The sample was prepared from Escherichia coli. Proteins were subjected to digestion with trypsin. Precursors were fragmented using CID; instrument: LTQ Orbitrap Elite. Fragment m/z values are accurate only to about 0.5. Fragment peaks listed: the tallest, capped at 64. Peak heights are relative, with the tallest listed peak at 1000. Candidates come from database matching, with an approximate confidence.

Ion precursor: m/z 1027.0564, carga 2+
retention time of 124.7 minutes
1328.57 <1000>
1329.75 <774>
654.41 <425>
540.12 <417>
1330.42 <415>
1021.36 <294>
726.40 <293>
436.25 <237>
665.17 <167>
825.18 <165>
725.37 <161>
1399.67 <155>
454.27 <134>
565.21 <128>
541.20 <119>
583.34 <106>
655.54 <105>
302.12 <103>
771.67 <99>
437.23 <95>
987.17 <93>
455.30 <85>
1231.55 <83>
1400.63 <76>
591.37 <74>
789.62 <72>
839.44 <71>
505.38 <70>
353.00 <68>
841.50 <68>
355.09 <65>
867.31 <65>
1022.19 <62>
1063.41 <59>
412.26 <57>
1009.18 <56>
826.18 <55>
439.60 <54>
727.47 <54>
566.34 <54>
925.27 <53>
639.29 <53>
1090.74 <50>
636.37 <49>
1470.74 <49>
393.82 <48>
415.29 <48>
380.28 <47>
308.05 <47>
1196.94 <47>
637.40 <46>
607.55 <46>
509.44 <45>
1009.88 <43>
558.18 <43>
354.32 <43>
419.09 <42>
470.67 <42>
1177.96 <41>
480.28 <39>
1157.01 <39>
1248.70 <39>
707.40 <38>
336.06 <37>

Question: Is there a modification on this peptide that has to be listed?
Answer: Yes, record cyclisation to pyroglutamate on the N-terminus.

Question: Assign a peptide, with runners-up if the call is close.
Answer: {"(pyro)-QQLTEAAPPLPVVSVPHMR": 0.99}

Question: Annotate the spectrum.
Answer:
- y12+, 1328.57
- y12+ isotope, 1329.75
- b6+, 654.41
- y4+, 540.12
- y9+, 1021.36
- y6+, 726.40
- b4-H2O+, 436.25
- y12++, 665.17
- y7+, 825.18
- b7+, 725.37
- y13+, 1399.67
- b4+, 454.27
- b5-H2O+, 565.21
- y4+ isotope, 541.20
- b5+, 583.34
- b6+ isotope, 655.54
- y11+, 1231.55
- y13+ isotope, 1400.63
- b3+, 353.00
- y9+ isotope, 1022.19
- y7+ isotope, 826.18
- y6+ isotope, 727.47
- y5+, 639.29
- b6-H2O+, 636.37
- y14+, 1470.74
- b7-H2O+, 707.40
- b3-NH3+, 336.06

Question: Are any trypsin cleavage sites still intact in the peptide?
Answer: No site was missed.

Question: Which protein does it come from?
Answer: Anthranilate synthase component 1 (trpE, P00895), residues 217 to 235.

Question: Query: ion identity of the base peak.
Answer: The signal at m/z 1328.57 corresponds to y12+, namely the last 12 residues (PPLPVVSVPHMR), charge 1+.

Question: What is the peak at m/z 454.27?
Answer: The ion b4+ gives the peak at m/z 454.27; it corresponds to the first 4 residues (QQLT), charge 1+.